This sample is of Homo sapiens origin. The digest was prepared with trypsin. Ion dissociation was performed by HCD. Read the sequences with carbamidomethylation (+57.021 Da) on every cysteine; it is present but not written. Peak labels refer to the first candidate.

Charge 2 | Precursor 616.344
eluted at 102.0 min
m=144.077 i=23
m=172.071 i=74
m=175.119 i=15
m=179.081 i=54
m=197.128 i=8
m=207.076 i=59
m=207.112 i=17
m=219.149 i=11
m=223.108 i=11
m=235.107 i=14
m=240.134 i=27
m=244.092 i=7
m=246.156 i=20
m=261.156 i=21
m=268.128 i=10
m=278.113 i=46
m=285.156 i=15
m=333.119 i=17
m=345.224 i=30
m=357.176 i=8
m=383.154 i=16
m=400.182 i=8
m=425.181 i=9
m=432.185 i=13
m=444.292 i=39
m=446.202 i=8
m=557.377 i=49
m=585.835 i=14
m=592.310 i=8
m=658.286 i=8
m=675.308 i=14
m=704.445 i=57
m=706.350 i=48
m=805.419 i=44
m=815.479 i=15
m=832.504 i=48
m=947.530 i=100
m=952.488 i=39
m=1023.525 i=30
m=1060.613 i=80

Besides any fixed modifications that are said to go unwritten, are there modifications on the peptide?
Yes, it bears carbamylation on the N-terminus.

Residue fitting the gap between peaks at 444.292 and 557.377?
Here the gap is 113.085, a match for leucine or isoleucine (L/I) with its residue mass of 113.084.

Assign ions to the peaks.
175.12 is y1 +R | 246.16 is y2 +A | 345.22 is y3 +V | 444.29 is y4 +V | 557.38 is y5 +L | 704.45 is y6 +F | 832.50 is y7 +Q | 947.53 is y8 +D | 1060.61 is y9 +I | 172.07 is b1 +[Carbamyl]-Q | 285.16 is b2 +I | 400.18 is b3 +D | 675.31 is b5 +QF | 815.48 is y7-NH3 | 268.13 is b2-NH3 | 383.15 is b3-NH3 | 658.29 is b5-NH3 | 144.08 is a1 | 244.09 is int. DQ | 357.18 is int. IDQ

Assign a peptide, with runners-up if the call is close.
[Carbamyl]-QIDQFLVVAR (confidence 99%)

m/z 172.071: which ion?
The signal at m/z 172.071 is annotated b1: the first residue (Q), charge 1+.